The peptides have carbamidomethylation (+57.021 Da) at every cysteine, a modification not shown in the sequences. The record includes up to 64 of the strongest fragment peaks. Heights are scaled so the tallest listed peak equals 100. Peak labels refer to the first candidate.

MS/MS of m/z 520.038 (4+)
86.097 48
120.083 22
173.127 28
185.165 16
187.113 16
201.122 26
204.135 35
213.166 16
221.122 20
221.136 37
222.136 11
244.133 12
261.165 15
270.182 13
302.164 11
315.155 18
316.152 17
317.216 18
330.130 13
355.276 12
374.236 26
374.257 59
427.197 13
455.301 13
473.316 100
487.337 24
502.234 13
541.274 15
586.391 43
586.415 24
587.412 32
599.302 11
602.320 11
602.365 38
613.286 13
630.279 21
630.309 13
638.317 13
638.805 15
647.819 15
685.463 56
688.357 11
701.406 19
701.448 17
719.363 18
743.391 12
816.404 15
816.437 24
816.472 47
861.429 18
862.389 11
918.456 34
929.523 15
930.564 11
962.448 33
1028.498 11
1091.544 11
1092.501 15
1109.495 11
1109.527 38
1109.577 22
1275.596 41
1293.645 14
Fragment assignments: 473.316 -> y5, 685.463 -> y7, 86.097 -> imm L/I, 586.391 -> y6, 1275.596 -> b11-H2O, 204.135 -> y2, 962.448 -> b8, 374.236 -> y4, 120.083 -> imm F, 317.216 -> y3, 719.363 -> b6, 270.182 -> internal LVG, 1109.495 -> b9
Sequence: TFYGLHQDFPSVVLVGLGK
Certainty: very high
Mods: none; Elemental formula: C99H149N23O26; Monoisotopic mass: 2076.1044 Da; Explained intensity: 33%; From protein: Cytosol aminopeptidase (LAP3, P28838); Position in protein: 85-103; Taxon: Homo sapiens; Stretches of unproven order: T1-H6, Q7-D8, P10-V12, G18-K19

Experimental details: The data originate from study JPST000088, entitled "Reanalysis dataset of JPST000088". Sample source (organism): Homo sapiens. Digest: trypsin. Recorded on TripleTOF 5600.